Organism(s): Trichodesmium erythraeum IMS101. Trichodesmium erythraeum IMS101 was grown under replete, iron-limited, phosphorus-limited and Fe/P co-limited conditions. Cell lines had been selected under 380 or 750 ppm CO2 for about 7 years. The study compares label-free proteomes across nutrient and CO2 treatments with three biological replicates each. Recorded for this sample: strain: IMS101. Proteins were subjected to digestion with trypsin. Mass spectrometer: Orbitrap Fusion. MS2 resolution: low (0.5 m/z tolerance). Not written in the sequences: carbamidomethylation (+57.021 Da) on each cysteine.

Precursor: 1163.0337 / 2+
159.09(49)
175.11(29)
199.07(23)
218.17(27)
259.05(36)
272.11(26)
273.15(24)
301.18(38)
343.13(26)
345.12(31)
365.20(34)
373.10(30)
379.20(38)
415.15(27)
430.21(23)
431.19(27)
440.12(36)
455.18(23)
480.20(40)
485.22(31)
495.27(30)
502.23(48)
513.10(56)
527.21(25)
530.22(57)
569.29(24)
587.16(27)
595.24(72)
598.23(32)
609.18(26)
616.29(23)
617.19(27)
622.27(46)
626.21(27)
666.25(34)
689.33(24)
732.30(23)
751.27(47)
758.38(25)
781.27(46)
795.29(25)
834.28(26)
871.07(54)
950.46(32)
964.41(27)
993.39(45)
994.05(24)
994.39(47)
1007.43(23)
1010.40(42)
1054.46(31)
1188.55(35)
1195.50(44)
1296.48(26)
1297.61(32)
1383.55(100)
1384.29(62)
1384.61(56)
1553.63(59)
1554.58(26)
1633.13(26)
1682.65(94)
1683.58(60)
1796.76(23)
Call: SAANWIEGLSTSDLEENEGFR
Probability: 99%
Not ruled out: none found
Modifications: none
Molecular formula: C99H149N27O38
Precursor error: -1.2 ppm
Backbone bonds with an ion: 11 of 20
Source protein: Uncharacterized protein (Tery_1809, Q114K8)
Position in protein: 184-204
Taxon: Trichodesmium erythraeum
Observed mass: 2324.053 Da
Cleavage: one end was not made by the enzyme
Peaks accounted for:
159.09(49) n/a
175.11(29) y1
199.07(23) n/a
218.17(27) n/a
259.05(36) n/a
272.11(26) n/a
273.15(24) n/a
301.18(38) n/a
343.13(26) n/a
345.12(31) n/a
365.20(34) n/a
373.10(30) n/a
379.20(38) y3
415.15(27) n/a
430.21(23) n/a
431.19(27) n/a
440.12(36) n/a
455.18(23) n/a
480.20(40) n/a
485.22(31) n/a
495.27(30) n/a
502.23(48) a5
513.10(56) b5-NH3
527.21(25) n/a
530.22(57) b5
569.29(24) n/a
587.16(27) n/a
595.24(72) n/a
598.23(32) y10++
609.18(26) n/a
616.29(23) n/a
617.19(27) n/a
622.27(46) y5
626.21(27) b6-NH3
666.25(34) n/a
689.33(24) n/a
732.30(23) n/a
751.27(47) y6
758.38(25) n/a
781.27(46) n/a
795.29(25) n/a
834.28(26) n/a
871.07(54) n/a
950.46(32) n/a
964.41(27) n/a
993.39(45) y8
994.05(24) n/a
994.39(47) n/a
1007.43(23) n/a
1010.40(42) n/a
1054.46(31) n/a
1188.55(35) n/a
1195.50(44) y10
1296.48(26) y11
1297.61(32) n/a
1383.55(100) y12
1384.29(62) n/a
1384.61(56) n/a
1553.63(59) y14
1554.58(26) y14 isotope
1633.13(26) n/a
1682.65(94) y15
1683.58(60) y15 isotope
1796.76(23) n/a